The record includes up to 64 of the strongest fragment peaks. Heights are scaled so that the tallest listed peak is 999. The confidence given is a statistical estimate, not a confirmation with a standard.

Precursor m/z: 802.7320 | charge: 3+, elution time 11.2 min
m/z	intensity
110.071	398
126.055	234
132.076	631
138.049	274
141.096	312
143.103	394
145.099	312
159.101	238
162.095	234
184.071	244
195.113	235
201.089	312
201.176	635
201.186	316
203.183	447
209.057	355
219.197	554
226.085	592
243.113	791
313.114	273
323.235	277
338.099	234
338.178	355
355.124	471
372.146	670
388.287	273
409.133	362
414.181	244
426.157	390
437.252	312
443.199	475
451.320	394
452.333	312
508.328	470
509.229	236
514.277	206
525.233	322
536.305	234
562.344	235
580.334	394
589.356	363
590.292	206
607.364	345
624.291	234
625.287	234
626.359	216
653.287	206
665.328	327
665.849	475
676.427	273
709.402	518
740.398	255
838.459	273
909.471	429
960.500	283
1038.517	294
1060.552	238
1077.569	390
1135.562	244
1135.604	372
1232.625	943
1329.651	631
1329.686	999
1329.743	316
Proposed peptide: NQEAVVVTHVPPPEAEEEK(itraq8)
Chance of being right: 0.99
Chemical formula: C98[13C]7H168N27[15N]O36 | Calculated monoisotopic mass: 2405.2381 Da | Cleavages seen: 12 of 18 | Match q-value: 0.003 | Observed mass: 2405.174 Da
Fragment annotation: 110.071 (Imm-H), 195.113 (PP internal), 201.089 (EA internal), 226.085 (b2-NH3), 243.113 (b2), 338.178 (VTH internal), 355.124 (b3-NH3), 372.146 (b3), 426.157 (b4-NH3), 437.252 (VVTH internal), 443.199 (b4), 451.320 (y1), 525.233 (b5-NH3), 562.344 (y2-H2O), 624.291 (b6-NH3), 665.328 (y9++), 709.402 (y3), 740.398 (b7), 838.459 (y4), 909.471 (y5), 960.500 (b9-H2O), 1038.517 (y6), 1060.552 (b10-NH3), 1077.569 (b10), 1135.562 (y7), 1232.625 (y8), 1329.686 (y9)

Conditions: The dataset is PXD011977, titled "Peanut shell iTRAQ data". The analysed material came from Arachis hypogaea. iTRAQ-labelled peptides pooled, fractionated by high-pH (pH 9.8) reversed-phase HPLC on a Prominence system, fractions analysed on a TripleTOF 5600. Sample conditions: run type: fraction series; material: shell; extract: high-pH reversed-phase peptide fraction; itraq channels: mixed treatment conditions. The digestion used trypsin. Instrument = TripleTOF 5600.